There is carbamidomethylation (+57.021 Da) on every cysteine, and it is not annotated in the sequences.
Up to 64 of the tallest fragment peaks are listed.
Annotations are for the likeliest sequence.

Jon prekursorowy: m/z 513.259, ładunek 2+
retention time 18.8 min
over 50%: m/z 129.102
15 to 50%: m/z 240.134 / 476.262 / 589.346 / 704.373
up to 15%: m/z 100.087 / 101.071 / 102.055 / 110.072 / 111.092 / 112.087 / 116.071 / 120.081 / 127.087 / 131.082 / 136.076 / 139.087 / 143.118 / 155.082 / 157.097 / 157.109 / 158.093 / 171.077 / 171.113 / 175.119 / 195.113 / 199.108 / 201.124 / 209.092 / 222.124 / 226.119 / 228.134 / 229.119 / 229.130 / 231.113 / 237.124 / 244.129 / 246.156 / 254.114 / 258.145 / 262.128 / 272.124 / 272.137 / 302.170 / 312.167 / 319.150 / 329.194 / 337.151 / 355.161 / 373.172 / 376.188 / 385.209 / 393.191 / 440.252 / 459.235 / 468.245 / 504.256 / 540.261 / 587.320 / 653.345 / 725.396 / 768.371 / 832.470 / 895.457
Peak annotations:
175.119 → y(1) +R
246.156 → y(2) +A
393.191 → y(3) +M[+15.9949]
540.261 → y(4) +F
653.345 → y(5) +L
768.371 → y(6) +D
258.145 → b(2) +EK
373.172 → b(3) +D
157.109 → y(1)-H2O
158.093 → y(1)-NH3
229.130 → y(2)-NH3
329.194 → y(3)-CH4SO
476.262 → y(4)-CH4SO
589.346 → y(5)-CH4SO
704.373 → y(6)-CH4SO
832.470 → y(7)-CH4SO
240.134 → b(2)-H2O
355.161 → b(3)-H2O
468.245 → b(4)-H2O
102.055 → a(1)
504.256 → precursor-H2O 2+
376.188 → internal-DLF
112.087 → imm. R-NH3
120.081 → imm. F
Putative peptide: EKDLFM[+15.9949]AR (prob. 99%)
Modifications: oxidation on M6 | Monoisotopic mass: 1024.5012 Da | Cleavages seen: 6 of 7 | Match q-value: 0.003 | Protein match: Alpha-fetoprotein (AFP, P49066) | Protein positions: 346-353 | Taxon: Equus caballus | Measured neutral mass: 1024.503 Da

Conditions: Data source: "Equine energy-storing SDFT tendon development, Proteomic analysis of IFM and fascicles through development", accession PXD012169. The sample was sourced from Equus caballus. Sample conditions: material: superficial digital flexor tendon fascicles; time: foetus (6-9 months gestation). enzyme=trypsin. The experiment used Q Exactive as its mass spectrometer.